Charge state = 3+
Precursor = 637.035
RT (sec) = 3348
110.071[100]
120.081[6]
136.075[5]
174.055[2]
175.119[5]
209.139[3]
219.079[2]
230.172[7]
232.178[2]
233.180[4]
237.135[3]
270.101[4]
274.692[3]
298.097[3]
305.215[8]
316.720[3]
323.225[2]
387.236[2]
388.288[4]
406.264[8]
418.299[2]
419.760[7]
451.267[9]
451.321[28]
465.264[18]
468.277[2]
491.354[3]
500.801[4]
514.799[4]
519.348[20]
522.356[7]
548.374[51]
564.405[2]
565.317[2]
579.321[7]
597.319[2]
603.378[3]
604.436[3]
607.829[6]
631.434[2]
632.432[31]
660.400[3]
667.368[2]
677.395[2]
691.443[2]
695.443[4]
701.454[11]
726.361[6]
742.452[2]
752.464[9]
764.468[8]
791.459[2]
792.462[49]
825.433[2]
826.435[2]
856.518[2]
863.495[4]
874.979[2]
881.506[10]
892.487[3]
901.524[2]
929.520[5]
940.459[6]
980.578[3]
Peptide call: (tmtpro)-TIIC(cam)HVEGFPK(tmtpro), 99%
Theoretical neutral mass: 1908.0788 Da | Intensity explained: 77% | Bonds covered: 10 of 10 | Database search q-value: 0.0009 | Protein match: CD166 antigen (ALCAM, Q13740) | Position in protein: 432-442 | Organism: Homo sapiens | Residues whose order the peaks leave open: none
Ions assigned: 451.321 y1, 548.374 y2, 274.692 y2^2+, 695.443 y3, 752.464 y4, 881.506 y5, 980.578 y6, 406.264 b1, 519.348 b2, 632.432 b3, 792.462 b4, 929.520 b5, 465.264 b5^2+, 514.799 b6^2+, 579.321 b7^2+, 607.829 b8^2+, 863.495 y5-H2O, 491.354 a2, 604.436 a3, 764.468 a4, 901.524 a5, 209.139 int HV-CO, 237.135 int HV, 270.101 int C(cam)H-CO, 298.097 int C(cam)H, 110.071 imm(H), 120.081 imm(F), 305.215 tag ion

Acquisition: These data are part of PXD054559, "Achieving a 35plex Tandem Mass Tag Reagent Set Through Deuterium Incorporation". Species of origin: Homo sapiens. Sample conditions: material: cells. Protein cleavage by trypsin. These are HCD spectra.